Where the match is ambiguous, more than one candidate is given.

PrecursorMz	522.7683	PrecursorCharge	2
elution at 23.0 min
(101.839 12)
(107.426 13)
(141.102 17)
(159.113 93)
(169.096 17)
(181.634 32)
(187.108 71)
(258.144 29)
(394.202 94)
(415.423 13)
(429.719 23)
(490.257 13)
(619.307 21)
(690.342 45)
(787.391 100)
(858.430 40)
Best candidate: SVAPAESEVR
Posterior probability: 0.99
Not ruled out: none found
Cleavages seen: 5 of 9 | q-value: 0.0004 | Termini: one end was not made by the enzyme | Residues the ladder does not order: S1-V2, S7-R10
Marked peaks: 490.257 is y4, 619.307 is y5, 690.342 is y6, 787.391 is y7, 394.202 is y7(2+), 858.430 is y8, 429.719 is y8(2+), 187.108 is b2, 258.144 is b3, 169.096 is b2-18, 159.113 is a2

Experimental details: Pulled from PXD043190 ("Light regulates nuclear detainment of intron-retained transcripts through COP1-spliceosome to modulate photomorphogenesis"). Taxon: Arabidopsis thaliana. Sample conditions: genotype: DCS2 overexpression (YFP tag); treatment: immunoprecipitation bait DCS2 (YFP tag). The peptides come from proteins digested with trypsin. The measurements used Orbitrap Fusion as the mass spectrometer and HCD for fragmentation.